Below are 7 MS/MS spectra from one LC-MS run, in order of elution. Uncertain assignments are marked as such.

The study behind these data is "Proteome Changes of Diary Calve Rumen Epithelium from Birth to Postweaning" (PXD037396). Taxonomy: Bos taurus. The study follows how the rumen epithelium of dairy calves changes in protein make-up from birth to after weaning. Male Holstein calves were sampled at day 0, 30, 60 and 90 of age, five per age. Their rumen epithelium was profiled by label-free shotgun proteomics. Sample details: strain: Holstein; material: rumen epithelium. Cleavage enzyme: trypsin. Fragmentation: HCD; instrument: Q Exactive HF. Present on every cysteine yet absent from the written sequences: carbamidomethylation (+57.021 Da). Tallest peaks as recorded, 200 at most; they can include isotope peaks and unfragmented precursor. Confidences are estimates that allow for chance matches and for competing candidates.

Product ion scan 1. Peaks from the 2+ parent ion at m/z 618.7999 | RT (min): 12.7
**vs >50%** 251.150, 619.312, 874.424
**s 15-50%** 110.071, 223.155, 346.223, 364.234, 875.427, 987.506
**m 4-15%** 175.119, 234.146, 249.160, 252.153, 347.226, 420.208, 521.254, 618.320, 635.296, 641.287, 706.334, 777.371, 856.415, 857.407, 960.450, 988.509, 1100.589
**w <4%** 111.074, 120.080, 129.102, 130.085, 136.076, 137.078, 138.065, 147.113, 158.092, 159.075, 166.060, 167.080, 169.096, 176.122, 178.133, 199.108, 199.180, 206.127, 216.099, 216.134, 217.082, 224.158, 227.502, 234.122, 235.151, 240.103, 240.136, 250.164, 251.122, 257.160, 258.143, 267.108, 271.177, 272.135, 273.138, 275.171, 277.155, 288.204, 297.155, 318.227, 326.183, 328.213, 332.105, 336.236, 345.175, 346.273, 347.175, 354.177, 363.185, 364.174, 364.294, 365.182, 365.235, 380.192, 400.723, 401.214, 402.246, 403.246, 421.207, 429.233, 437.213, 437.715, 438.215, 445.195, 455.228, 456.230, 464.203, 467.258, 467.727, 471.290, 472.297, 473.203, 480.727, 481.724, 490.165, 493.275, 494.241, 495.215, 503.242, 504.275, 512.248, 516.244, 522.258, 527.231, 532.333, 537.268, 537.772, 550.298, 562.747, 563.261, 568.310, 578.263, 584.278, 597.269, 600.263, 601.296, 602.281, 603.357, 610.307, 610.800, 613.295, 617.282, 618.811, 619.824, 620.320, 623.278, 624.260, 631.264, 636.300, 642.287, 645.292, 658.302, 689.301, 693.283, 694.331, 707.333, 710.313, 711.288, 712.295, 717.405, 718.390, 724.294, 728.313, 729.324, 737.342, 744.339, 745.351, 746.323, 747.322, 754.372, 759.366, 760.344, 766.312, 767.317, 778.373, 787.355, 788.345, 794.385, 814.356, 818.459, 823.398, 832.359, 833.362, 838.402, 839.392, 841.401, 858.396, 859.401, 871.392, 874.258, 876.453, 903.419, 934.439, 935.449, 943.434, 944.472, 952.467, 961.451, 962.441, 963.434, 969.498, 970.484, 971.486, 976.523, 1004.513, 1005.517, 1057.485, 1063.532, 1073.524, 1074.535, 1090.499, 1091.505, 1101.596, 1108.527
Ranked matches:
1. YLGGTHDPVQK, carrying a sodium ion in place of a proton (+21.982 Da) at an undetermined site	less likely
Fragment ions:
- 110.071: imm. H
- 111.074: imm. H 13C
- 129.102: y1-H2O
- 130.085: y1-NH3
- 136.076: imm. Y
- 137.078: imm. Y 13C
- 147.113: y1
- 249.160: a2
- 250.164: a2 13C
- 257.160: y2-H2O
- 258.143: y2-NH3
- 275.171: y2
- 277.155: b2
- 364.174: y6-H2O 2+
- 471.290: y4
- 472.297: y4 13C
- 480.727: y9 2+
- 481.724: b9 2+
- 537.268: y10 2+
- 537.772: y10 2+ 13C
- 766.312: b7
- 767.317: b7 13C
- 903.419: y8
- 934.439: a9
- 935.449: a9 13C
- 943.434: y9-NH3
- 960.450: y9
- 961.451: y9 13C
- 962.441: b9
- 1073.524: y10
- 1090.499: b10
- 1091.505: b10 13C

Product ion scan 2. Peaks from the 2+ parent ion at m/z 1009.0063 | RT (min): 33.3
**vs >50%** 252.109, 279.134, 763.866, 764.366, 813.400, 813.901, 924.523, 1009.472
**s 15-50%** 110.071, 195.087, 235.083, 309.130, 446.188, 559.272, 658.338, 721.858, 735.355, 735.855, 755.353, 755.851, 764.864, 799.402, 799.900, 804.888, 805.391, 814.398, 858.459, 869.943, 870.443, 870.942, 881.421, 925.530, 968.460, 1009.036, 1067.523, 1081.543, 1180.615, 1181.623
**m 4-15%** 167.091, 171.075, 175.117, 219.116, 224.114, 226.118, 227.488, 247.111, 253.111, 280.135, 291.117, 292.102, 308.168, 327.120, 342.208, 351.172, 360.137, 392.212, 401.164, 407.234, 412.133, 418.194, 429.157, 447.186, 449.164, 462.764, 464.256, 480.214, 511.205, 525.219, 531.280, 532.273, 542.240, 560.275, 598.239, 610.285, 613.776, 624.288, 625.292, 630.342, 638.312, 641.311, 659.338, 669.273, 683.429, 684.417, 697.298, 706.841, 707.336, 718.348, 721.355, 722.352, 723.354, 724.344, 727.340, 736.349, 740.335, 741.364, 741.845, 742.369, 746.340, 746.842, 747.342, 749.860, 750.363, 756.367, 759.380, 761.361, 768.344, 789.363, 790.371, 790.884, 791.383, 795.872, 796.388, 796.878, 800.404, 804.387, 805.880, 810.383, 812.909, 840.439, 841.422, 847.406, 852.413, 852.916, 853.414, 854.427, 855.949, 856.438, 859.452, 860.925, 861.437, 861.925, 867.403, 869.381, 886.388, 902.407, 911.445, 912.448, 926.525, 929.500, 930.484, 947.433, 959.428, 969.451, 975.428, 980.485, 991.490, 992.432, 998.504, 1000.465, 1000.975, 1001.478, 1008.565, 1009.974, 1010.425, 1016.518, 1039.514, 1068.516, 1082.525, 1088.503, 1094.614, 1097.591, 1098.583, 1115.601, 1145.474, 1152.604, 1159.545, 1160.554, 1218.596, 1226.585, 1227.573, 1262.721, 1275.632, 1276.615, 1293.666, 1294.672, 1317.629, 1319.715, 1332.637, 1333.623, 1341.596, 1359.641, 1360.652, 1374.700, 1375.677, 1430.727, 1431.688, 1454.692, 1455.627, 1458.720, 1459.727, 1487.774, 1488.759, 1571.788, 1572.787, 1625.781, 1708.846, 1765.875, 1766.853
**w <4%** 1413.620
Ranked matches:
1. NHGHIVTVASVCGHGVIPY	almost certain
Fragment ions:
- 110.071: imm. H
- 167.091: internal HG-CO
- 195.087: internal HG
- 224.114: a2
- 235.083: b2-NH3
- 252.109: b2
- 253.111: b2 13C
- 279.134: y2
- 280.135: y2 13C
- 291.117: b3-H2O
- 292.102: b3-NH3
- 309.130: b3
- 392.212: y3
- 418.194: a4
- 429.157: b4-NH3
- 446.188: b4
- 531.280: a5
- 542.240: b5-NH3
- 559.272: b5
- 560.275: b5 13C
- 630.342: a6
- 638.312: b12 2+
- 641.311: b6-NH3
- 658.338: b6
- 659.338: b6 13C
- 735.355: b14 2+
- 735.855: b14 2+ 13C
- 741.364: b7-H2O
- 742.369: b7-H2O 13C
- 755.353: b15-NH3 2+
- 755.851: b15-NH3 2+ 13C
- 759.380: b7
- 763.866: b15 2+
- 764.366: b15 2+ 13C
- 764.864: b15 2+ 13C2
- 804.387: b16-H2O 2+
- 804.888: b16-NH3 2+
- 805.391: b16-NH3 2+ 13C
- 813.400: b16 2+
- 813.901: b16 2+ 13C
- 814.398: b16 2+ 13C2
- 840.439: b8-H2O
- 841.422: b8-NH3
- 858.459: b8
- 860.925: b17-H2O 2+
- 861.437: b17-NH3 2+
- 869.943: b17 2+
- 870.443: b17 2+ 13C
- 870.942: b17 2+ 13C2
- 902.407: y8
- 929.500: b9
- 998.504: b10-H2O
- 1016.518: b10
- 1088.503: y10
- 1097.591: b11-H2O
- 1115.601: b11
- 1159.545: y11
- 1160.554: y11 13C
- 1275.632: b12
- 1332.637: b13
- 1458.720: y14
- 1459.727: y14 13C
- 1625.781: b16
- 1708.846: y16
- 1765.875: y17

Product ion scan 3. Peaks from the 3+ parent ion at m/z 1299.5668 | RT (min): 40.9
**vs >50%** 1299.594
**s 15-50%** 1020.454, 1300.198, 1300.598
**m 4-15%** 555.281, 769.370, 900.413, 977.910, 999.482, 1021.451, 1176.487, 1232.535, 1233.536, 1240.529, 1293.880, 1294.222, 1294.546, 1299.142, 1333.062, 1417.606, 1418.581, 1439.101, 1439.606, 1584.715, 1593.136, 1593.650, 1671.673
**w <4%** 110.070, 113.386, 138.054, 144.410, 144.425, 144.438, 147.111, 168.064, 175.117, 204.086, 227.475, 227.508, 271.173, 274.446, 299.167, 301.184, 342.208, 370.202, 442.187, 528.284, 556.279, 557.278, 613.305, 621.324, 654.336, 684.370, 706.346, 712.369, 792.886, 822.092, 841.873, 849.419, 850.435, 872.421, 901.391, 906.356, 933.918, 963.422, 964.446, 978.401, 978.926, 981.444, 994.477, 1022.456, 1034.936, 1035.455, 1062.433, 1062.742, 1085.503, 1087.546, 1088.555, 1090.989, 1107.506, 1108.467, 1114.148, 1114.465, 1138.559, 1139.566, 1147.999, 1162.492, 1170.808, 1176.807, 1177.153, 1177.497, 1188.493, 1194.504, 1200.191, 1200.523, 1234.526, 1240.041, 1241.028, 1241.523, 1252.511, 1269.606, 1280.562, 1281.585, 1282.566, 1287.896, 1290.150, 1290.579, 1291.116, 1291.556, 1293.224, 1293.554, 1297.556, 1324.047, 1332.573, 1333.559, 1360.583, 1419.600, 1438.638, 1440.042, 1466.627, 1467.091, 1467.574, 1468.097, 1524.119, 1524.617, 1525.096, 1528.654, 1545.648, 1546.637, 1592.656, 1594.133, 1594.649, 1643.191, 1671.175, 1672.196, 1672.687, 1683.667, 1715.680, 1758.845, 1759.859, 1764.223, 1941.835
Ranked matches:
1. GAGLAWGVHDCQSCSELLGN(+0.98)THQGGAPDGPCPTGFER	more likely than not
2. GAGLAWGVHDCQ(+0.98)SCSELLGNTHQGGAPDGPCPTGFER	less likely
The peaks do not settle the modification site.
Fragment ions under the best match:
- 110.070: imm. H
- 175.117: y1
- 271.173: a4
- 299.167: b4
- 342.208: a5
- 370.202: b5
- 613.305: b7
- 684.370: a8
- 706.346: y6
- 712.369: b8
- 841.873: y16 2+
- 849.419: b9
- 906.356: b17-NH3 2+
- 963.422: y8
- 964.446: b10
- 1020.454: y9
- 1021.451: y9 13C
- 1022.456: y9 13C2
- 1034.936: y20 2+
- 1176.487: b22 2+
- 1232.535: y11
- 1233.536: y11 13C
- 1240.529: b23 2+
- 1241.028: b23 2+ 13C
- 1241.523: b23 2+ 13C2
- 1297.556: b25 2+
- 1324.047: b26-H2O 2+
- 1333.062: b26 2+
- 1333.559: b26 2+ 13C
- 1360.583: y13
- 1417.606: y14
- 1439.101: b28 2+
- 1439.606: b28 2+ 13C
- 1467.091: y27 2+
- 1528.654: y15-NH3
- 1545.648: y15
- 1593.136: y29 2+
- 1593.650: y29 2+ 13C
- 1671.175: y31 2+
- 1671.673: y31 2+ 13C
- 1715.680: b16
- 1764.223: y32 2+
- 1941.835: b18

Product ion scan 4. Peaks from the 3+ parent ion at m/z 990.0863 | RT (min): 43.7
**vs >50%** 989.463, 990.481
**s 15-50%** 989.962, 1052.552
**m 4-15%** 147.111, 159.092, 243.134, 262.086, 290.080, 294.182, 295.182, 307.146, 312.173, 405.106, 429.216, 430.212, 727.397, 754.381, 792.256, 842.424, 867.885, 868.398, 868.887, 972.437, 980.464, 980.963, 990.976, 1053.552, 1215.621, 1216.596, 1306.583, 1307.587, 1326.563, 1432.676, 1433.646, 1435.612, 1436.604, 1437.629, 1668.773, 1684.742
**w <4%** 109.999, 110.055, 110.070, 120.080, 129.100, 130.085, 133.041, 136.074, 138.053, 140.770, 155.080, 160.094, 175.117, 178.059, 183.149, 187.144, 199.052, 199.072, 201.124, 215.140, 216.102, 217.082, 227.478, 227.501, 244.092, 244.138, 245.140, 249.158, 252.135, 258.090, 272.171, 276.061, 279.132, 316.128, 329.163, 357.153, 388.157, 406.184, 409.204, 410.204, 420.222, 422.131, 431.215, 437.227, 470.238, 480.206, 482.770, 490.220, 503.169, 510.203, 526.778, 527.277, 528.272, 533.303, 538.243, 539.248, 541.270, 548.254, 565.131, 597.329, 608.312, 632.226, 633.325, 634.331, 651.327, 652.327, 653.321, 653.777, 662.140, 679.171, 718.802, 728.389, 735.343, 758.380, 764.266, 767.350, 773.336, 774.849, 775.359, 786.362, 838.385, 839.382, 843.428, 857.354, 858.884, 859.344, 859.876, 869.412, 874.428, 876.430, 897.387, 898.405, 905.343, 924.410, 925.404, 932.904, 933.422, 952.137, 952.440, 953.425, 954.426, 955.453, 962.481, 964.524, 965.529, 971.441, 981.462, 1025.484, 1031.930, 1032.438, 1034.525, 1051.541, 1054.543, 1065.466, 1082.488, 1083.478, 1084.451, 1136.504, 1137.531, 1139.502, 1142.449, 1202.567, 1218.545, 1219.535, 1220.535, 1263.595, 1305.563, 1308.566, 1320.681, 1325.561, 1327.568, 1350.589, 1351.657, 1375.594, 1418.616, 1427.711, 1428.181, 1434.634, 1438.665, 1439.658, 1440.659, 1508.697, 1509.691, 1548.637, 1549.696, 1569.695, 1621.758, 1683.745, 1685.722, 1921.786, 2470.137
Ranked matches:
1. CEDCGGLLSEGDNQGCYPLDGHILCK picked at isotope +1	about even
2. CEDCGGLLSEGDN(+0.98)QGCYPLDGHILCK	less likely
3. CEDCGGLLSEGDNQ(+0.98)GCYPLDGHILCK	less likely
Fragment ions under the best match:
- 110.070: imm. H
- 129.100: y1-H2O
- 130.085: y1-NH3
- 133.041: a1
- 136.074: imm. Y
- 147.111: y1
- 262.086: a2
- 290.080: b2
- 307.146: y2
- 405.106: b3
- 420.222: y3
- 526.778: y9 2+
- 527.277: y9 2+ 13C
- 533.303: y4
- 565.131: b4
- 608.312: y10 2+
- 679.171: b6
- 727.397: y6
- 764.266: a7
- 792.256: b7
- 842.424: y7
- 843.428: y7 13C
- 905.343: b8
- 1031.930: y18 2+
- 1032.438: y18 2+ 13C
- 1034.525: y9-H2O
- 1052.552: y9
- 1053.552: y9 13C
- 1136.504: y20-NH3 2+
- 1215.621: y10
- 1432.676: y12

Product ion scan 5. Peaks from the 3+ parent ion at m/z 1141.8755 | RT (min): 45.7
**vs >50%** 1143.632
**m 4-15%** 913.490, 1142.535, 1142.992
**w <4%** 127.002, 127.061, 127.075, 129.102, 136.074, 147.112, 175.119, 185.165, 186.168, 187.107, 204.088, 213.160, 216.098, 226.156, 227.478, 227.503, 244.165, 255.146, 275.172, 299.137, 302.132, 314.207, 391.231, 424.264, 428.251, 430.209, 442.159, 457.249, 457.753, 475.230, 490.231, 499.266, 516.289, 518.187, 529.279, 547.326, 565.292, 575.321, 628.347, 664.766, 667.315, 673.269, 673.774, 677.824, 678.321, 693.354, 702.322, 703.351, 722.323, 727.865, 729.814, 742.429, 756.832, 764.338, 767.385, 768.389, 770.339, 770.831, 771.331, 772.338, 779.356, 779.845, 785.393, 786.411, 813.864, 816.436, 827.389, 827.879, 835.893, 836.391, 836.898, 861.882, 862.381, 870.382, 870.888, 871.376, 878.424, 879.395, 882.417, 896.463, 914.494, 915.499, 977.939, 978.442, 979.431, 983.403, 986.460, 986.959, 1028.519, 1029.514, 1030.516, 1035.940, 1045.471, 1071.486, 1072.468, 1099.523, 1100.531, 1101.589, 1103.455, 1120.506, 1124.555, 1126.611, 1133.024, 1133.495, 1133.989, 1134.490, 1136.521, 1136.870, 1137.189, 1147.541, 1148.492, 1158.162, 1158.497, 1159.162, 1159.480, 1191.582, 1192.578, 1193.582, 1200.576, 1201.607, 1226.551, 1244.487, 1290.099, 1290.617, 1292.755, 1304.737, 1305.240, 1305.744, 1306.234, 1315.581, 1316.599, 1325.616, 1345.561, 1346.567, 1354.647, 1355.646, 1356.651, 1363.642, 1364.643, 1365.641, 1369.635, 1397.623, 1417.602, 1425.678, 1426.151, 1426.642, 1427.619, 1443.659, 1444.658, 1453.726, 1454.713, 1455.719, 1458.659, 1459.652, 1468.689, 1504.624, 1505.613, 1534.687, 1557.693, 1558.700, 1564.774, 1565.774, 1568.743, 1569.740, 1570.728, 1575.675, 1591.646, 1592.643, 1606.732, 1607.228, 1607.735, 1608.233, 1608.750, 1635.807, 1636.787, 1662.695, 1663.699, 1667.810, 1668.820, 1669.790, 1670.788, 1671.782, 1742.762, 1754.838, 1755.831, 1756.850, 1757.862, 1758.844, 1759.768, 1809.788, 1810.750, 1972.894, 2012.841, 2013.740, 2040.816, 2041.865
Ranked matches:
1. VITNFNSAH(+15.99)DTDQN(-17.03)LSVDVYYDPLGRPMDK	less likely
Fragment ions:
- 129.102: y1-H2O
- 136.074: imm. Y
- 147.112: y1
- 185.165: a2
- 186.168: a2 13C
- 213.160: b2
- 314.207: b3
- 428.251: b4
- 457.249: y8 2+
- 457.753: y8 2+ 13C
- 490.231: y4
- 547.326: a5
- 575.321: b5
- 677.824: y11 2+
- 678.321: y11 2+ 13C
- 703.351: y6
- 816.436: y7
- 870.382: b16-NH3 2+
- 870.888: b16-NH3 2+ 13C
- 896.463: y8-NH3
- 913.490: y8
- 914.494: y8 13C
- 915.499: y8 13C2
- 1028.519: y9
- 1029.514: y9 13C
- 1030.516: y9 13C2
- 1191.582: y10
- 1192.578: y10 13C
- 1193.582: y10 13C2
- 1354.647: y11
- 1355.646: y11 13C
- 1356.651: y11 13C2
- 1453.726: y12
- 1568.743: y13
- 1569.740: y13 13C
- 1667.810: y14
- 1668.820: y14 13C
- 1754.838: y15
- 1755.831: y15 13C

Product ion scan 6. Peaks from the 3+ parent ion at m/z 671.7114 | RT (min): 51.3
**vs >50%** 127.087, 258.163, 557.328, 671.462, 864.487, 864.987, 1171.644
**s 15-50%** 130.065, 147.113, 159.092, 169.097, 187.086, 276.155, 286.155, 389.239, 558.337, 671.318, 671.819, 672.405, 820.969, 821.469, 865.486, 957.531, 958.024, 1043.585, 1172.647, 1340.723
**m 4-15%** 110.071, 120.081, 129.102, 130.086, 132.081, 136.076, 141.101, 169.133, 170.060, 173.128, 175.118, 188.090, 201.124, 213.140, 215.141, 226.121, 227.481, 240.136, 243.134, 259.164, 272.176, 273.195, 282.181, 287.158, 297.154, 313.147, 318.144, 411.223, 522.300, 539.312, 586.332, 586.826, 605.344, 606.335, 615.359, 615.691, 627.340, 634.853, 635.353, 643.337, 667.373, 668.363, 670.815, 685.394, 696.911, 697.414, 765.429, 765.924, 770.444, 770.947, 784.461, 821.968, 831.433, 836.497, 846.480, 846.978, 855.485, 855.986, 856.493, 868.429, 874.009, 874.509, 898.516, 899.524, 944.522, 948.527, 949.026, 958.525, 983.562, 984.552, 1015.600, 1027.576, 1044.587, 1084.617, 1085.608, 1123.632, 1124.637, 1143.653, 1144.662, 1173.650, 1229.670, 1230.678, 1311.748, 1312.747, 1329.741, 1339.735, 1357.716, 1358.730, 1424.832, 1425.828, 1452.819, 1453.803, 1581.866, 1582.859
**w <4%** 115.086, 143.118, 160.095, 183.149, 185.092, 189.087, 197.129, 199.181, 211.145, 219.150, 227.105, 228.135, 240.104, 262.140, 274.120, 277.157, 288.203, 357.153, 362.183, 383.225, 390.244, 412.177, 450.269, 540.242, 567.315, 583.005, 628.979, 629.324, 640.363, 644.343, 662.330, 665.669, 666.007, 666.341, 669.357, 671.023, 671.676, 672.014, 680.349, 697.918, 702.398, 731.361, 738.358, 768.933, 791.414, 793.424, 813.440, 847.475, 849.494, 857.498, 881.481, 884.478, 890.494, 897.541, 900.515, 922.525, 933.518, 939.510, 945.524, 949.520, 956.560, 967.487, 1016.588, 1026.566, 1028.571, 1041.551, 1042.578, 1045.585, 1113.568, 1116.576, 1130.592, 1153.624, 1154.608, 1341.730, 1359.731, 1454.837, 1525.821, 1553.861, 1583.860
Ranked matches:
1. VWSTFLRPELVQPALEK	more likely than not
Fragment ions:
- 120.081: imm. F
- 129.102: y1-H2O
- 130.086: y1-NH3
- 141.101: internal PA-CO
- 147.113: y1
- 159.092: imm. W
- 160.095: imm. W 13C
- 169.097: internal PA
- 189.087: internal ST
- 215.141: internal EL-CO
- 226.121: internal QP
- 227.105: internal PE
- 228.135: internal VQ
- 243.134: internal EL
- 258.163: a2
- 259.164: a2 13C
- 274.120: internal WS
- 276.155: y2
- 277.157: y2 13C
- 282.181: internal PAL
- 286.155: b2
- 287.158: b2 13C
- 297.154: internal QPA
- 389.239: y3
- 390.244: y3 13C
- 411.223: internal PALE
- 539.312: y5-H2O
- 557.328: y5
- 567.315: internal PELVQ
- 606.335: b10-H2O 2+
- 640.363: y11 2+
- 667.373: y6-H2O
- 668.363: y6-NH3
- 685.394: y6
- 696.911: y12 2+
- 697.414: y12 2+ 13C
- 697.918: y12 2+ 13C2
- 770.444: y13 2+
- 770.947: y13 2+ 13C
- 784.461: y7
- 820.969: y14 2+
- 821.469: y14 2+ 13C
- 821.968: y14 2+ 13C2
- 855.485: y15-H2O 2+
- 855.986: y15-H2O 2+ 13C
- 856.493: y15-H2O 2+ 13C2
- 864.487: y15 2+
- 864.987: y15 2+ 13C
- 865.486: y15 2+ 13C2
- 890.494: b7
- 897.541: y8
- 948.527: y16-H2O 2+
- 949.026: y16-H2O 2+ 13C
- 949.520: y16-H2O 2+ 13C2
- 957.531: y16 2+
- 958.024: y16 2+ 13C
- 958.525: y16 2+ 13C2
- 1026.566: y9
- 1116.576: b9
- 1123.632: y10
- 1124.637: y10 13C
- 1229.670: b10
- 1230.678: b10 13C
- 1553.861: b13

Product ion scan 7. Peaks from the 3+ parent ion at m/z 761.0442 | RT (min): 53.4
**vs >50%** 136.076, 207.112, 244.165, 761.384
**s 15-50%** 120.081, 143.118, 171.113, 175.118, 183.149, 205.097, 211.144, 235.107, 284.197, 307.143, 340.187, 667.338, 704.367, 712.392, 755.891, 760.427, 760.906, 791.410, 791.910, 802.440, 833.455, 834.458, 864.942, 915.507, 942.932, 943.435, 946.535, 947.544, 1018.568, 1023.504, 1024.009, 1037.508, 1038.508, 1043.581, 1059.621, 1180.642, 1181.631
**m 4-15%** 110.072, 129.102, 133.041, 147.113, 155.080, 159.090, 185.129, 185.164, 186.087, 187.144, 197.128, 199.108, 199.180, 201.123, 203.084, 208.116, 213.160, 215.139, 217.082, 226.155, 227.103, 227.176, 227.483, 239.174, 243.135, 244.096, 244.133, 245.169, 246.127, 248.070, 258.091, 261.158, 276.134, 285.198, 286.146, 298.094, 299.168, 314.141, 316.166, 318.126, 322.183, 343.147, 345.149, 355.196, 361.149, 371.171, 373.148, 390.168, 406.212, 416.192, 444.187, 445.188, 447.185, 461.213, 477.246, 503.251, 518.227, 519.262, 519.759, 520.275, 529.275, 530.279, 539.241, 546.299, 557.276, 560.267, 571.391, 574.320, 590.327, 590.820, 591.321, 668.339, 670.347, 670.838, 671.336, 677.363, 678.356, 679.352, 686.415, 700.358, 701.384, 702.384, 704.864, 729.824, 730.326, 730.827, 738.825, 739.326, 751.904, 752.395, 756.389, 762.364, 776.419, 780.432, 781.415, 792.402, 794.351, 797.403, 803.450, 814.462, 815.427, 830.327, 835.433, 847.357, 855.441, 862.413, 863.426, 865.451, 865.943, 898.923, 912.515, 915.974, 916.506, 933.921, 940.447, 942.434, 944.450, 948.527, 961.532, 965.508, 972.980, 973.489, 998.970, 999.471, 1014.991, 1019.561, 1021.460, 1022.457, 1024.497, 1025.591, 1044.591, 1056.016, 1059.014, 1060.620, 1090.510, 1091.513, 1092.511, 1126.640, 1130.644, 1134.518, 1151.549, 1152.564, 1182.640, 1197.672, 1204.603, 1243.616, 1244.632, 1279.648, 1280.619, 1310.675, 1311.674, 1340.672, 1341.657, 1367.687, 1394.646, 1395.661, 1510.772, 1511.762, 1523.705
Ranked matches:
1. GLLLSCIEDKNPCIFFEPK picked at isotope +1	less likely
2. GLLLSCIEDKN(+0.98)PCIFFEPK	less likely
Either deamidation, or the instrument picked a heavier isotope.
Fragment ions under the best match:
- 120.081: imm. F
- 129.102: y1-H2O
- 133.041: imm. C(cam)
- 143.118: a2
- 147.113: y1
- 171.113: b2
- 226.155: y2-H2O
- 244.165: y2
- 245.169: y2 13C
- 284.197: b3
- 285.198: b3 13C
- 355.196: y3-H2O
- 371.171: internal PCI
- 503.251: y4-NH3
- 519.262: y8 2+
- 519.759: y8 2+ 13C
- 520.275: y4
- 667.338: y5
- 668.339: y5 13C
- 670.838: b12 2+
- 671.336: b12 2+ 13C
- 780.432: y6
- 794.351: internal PCIFFE
- 898.923: y14 2+
- 933.921: y15-NH3 2+
- 940.447: y7
- 942.434: y15 2+
- 942.932: y15 2+ 13C
- 943.435: y15 2+ 13C2
- 998.970: y16 2+
- 999.471: y16 2+ 13C
- 1037.508: y8
- 1038.508: y8 13C
- 1059.014: b18-NH3 2+
- 1134.518: y9-NH3
- 1151.549: y9
- 1243.616: b11
- 1279.648: y10
- 1340.672: b12
- 1523.705: y12